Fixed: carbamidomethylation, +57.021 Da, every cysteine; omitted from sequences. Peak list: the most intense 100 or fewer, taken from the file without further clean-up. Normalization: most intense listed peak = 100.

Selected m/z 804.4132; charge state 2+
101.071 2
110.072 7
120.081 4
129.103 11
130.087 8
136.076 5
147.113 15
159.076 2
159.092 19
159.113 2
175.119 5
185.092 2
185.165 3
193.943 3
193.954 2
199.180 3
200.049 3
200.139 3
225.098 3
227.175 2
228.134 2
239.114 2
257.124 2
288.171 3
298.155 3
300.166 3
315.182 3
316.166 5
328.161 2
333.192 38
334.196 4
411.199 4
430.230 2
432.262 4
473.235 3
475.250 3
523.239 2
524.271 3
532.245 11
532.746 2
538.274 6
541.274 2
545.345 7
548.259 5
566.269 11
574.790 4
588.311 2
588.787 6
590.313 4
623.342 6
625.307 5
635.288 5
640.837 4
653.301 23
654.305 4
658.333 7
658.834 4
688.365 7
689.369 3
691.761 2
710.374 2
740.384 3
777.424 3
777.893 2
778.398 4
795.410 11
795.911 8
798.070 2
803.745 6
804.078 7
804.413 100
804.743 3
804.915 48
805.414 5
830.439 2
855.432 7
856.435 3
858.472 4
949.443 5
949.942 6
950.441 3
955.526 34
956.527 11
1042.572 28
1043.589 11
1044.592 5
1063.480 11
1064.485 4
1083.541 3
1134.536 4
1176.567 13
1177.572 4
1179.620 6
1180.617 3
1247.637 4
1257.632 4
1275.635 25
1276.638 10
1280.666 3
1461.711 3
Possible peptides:
  AGAGATHSPPTDLVWK - 0.99
Chemical formula: C72H110N20O22; Error: +0.9 ppm; Matched intensity: 74%; Source protein: Prelamin-A/C (LMNA, P02545); Residues: 500-515; Observed mass: 1606.812 Da; Order not shown by the fragments: A1-G2, A3-G4, P10-D12
Fragment annotation:
101.071  a2
110.072  imm. H
129.103  y1-H2O
130.087  y1-NH3
147.113  y1
159.092  imm. W
185.092  SP internal
225.098  HS internal
239.114  b4-H2O
257.124  b4
300.166  a5
315.182  y2-H2O
316.166  y2-NH3
328.161  b5
333.192  y2
334.196  y2 iso1
411.199  b6-H2O
432.262  y3
523.239  b12-H2O²⁺
524.271  PPTDL internal
532.245  b12²⁺
532.746  b12²⁺ iso1
538.274  a7
545.345  y4
548.259  b7-H2O
566.269  b7
588.787  b13²⁺
590.313  y10²⁺
623.342  PPTDLV internal
625.307  a8
635.288  b8-H2O
640.837  y11²⁺
653.301  b8
654.305  b8 iso1
740.384  y14²⁺
795.410  p-H2O²⁺
795.911  p-H2O²⁺ iso1
804.413  p²⁺
804.915  p²⁺ iso1
805.414  p²⁺ iso2
858.472  y7
955.526  y8
956.527  y8 iso1
1063.480  b12
1064.485  b12 iso1
1176.567  b13
1177.572  b13 iso1
1179.620  y10
1180.617  y10 iso1
1247.637  a14
1257.632  b14-H2O
1275.635  b14
1276.638  b14 iso1
1280.666  y11
1461.711  b15

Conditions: The sample was sourced from Homo sapiens. Sample conditions: material: saliva; clinical group: healthy; fraction: 4. Fragmented using HCD.